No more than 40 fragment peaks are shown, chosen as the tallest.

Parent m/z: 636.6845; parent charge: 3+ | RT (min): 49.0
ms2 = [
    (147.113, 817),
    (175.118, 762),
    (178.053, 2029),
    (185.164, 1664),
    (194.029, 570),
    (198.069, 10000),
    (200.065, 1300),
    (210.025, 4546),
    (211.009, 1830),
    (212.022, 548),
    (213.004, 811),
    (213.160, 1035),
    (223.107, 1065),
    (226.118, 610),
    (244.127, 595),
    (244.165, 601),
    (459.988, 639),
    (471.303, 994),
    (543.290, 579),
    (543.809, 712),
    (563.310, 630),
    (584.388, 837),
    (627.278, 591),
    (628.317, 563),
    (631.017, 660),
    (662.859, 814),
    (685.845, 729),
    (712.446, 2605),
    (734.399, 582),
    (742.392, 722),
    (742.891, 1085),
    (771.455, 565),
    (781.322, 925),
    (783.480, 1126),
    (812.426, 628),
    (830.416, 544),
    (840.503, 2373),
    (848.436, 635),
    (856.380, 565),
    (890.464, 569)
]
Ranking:
1) VIDKGAGGGGAGQGAGALARPK (prob. 0.90)
Modifications: none; Calculated monoisotopic mass: 1907.0337 Da; Explained intensity: 27%; Cleavages seen: 10 of 21; Protein match: Chromobox protein homolog 6 (CBX6, O95503); Protein positions: 180-201; Precursor neutral mass: 1907.032 Da; Stretches of unproven order: V1-I2, D3-A6, A11-Q13, G16-A17, A19-R20
Peak annotations:
y1	147.113
y2	244.165
y4	471.303
y5	584.388
y7	712.446
y8	783.480
y9	840.503
y16^2+	662.859
b2	213.160
b10	812.426
a2	185.164

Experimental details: The study covers Homo sapiens and Mus musculus. Protein digestion was performed with trypsin. The instrument in this experiment was Q Exactive.